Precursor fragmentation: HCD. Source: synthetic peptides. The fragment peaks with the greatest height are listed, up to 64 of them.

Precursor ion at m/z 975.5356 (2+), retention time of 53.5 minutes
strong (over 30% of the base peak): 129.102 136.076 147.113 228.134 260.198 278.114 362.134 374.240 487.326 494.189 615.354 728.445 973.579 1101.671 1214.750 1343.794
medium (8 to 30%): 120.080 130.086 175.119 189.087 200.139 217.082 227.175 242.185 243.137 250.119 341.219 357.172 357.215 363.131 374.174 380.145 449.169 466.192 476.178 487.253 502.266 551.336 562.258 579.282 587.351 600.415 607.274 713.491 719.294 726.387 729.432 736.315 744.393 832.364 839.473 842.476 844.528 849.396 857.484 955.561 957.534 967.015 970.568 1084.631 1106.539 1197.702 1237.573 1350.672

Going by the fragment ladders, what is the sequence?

The precursor at m/z 975.5356 with charge 2+ has a neutral mass of 1949.057 Da.

y series (read from the C-terminus; start 19.018, water plus a proton):
y1 147.113: +128.095 = K
y2 260.198: +113.085 = L/I
y3 374.240: +114.042 = N
y4 487.326: +113.086 = L/I
y5 600.415: +113.089 = L/I
y6 713.491: +113.076 = L/I
y7 844.528: +131.037 = M
y8 973.579: +129.051 = E
y9 1101.671: +128.092 = K
y10 1214.750: +113.079 = L/I
y11 1343.794: +129.044 = E
Difference between MH+ and the last y ion: 606.27 = a stretch of undetermined residues

b fragments, read from the N-terminus, starting with one proton (1.007):
b2 217.082: +216.075 = possibly D + T, or E + S (order not shown)
b3 380.145: +163.063 = Y
b4 494.189: +114.044 = N
b5 607.274: +113.085 = L/I
b6 736.315: +129.041 = E
b7 849.396: +113.081 = L/I
b9 1106.539: +257.143 = possibly E + K, or R + T (order not shown)
b10 1237.573: +131.034 = M
b11 1350.672: +113.099 = L/I

Combined: [216.075]YNLELKEMLLLNLK. These steps give only the mass of each gap. L is written for L/I.

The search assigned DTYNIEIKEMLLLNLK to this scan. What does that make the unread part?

DT accounts for the 216.075 gap (calc. 216.075).
Total: 1949.054 Da calculated, 1949.057 Da from the precursor.

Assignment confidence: firm, 99%
Annotated peaks:
y1 147.113
y2 260.198
y3 374.240
y4 487.326
y5 600.415
y6 713.491
y7 844.528
y8 973.579
y9 1101.671
y9(2+) 551.336
y10 1214.750
y11 1343.794
b2 217.082
b3 380.145
b4 494.189
b5 607.274
b6 736.315
b7 849.396
b9 1106.539
b10 1237.573
b11 1350.672
y1-18 129.102
y1-17 130.086
y2-18 242.185
y3-17 357.215
y8-18 955.561
y9-17 1084.631
b3-18 362.134
b4-18 476.178
b6-17 719.294
b7-17 832.364
a2 189.087
a4 466.192
prec-17(2+) 967.015
int NI-28 200.139
int LL 227.175
int NI 228.134
int YN-28 250.119
int YN 278.114
int LLN 341.219
int EML 374.174
int IKEM 502.266
immonium Y 136.076